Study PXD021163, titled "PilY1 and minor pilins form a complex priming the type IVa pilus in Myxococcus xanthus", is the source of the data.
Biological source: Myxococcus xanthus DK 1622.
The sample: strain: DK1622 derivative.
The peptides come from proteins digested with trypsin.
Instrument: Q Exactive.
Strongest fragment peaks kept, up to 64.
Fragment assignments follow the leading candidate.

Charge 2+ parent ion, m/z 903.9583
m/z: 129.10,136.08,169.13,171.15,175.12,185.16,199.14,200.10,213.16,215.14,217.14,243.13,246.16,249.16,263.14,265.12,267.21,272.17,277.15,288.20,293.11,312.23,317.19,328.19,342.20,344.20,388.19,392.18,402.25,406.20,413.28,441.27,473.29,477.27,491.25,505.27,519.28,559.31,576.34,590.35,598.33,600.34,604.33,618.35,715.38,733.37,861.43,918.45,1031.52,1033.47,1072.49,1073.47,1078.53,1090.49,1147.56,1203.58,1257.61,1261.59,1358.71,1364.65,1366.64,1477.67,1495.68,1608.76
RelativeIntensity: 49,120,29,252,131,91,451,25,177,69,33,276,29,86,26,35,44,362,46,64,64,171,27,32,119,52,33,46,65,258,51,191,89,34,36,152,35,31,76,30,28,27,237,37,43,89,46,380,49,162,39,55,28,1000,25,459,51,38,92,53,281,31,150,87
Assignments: [(175.12, "y1 +R"), (288.20, "y2 +L"), (402.25, "y3 +N"), (473.29, "y4 +A"), (733.37, "y6 +EM"), (861.43, "y7 +Q"), (918.45, "y8 +G"), (1033.47, "y9 +D"), (1090.49, "y10 +G"), (1366.64, "y12 +YI"), (1495.68, "y13 +E"), (1608.76, "y14 +L"), (199.14, "b2 +VV"), (312.23, "b3 +L"), (441.27, "b4 +E"), (604.33, "b5 +Y"), (1203.58, "b11"), (1072.49, "y10-18"), (1073.47, "y10-17"), (1477.67, "y13-18"), (171.15, "a2"), (413.28, "a4"), (576.34, "a5"), (185.16, "internal VL-28"), (213.16, "internal VL"), (215.14, "internal LE-28"), (243.13, "internal LE"), (249.16, "internal YI-28"), (265.12, "internal EY-28"), (277.15, "internal YI"), (293.11, "internal EY"), (342.20, "internal VLE"), (388.19, "internal LEY-18"), (406.20, "internal LEY"), (505.27, "internal VLEY"), (519.28, "internal LEYI"), (136.08, "immonium Y")]
Proposed sequence: VVLEYIGDGQEMANLR [confident, 99%]
Modified residues: none; Formula: C78H127N21O26S; Monoisotopic mass: 1805.8982 Da; Error: +2.1 ppm; Explained intensity: 82%; Cleavages seen: 14 of 15; Source protein: Glycosyl transferase, group 1 (MXAN_7441, Q1CVM7); Precursor neutral mass: 1805.902 Da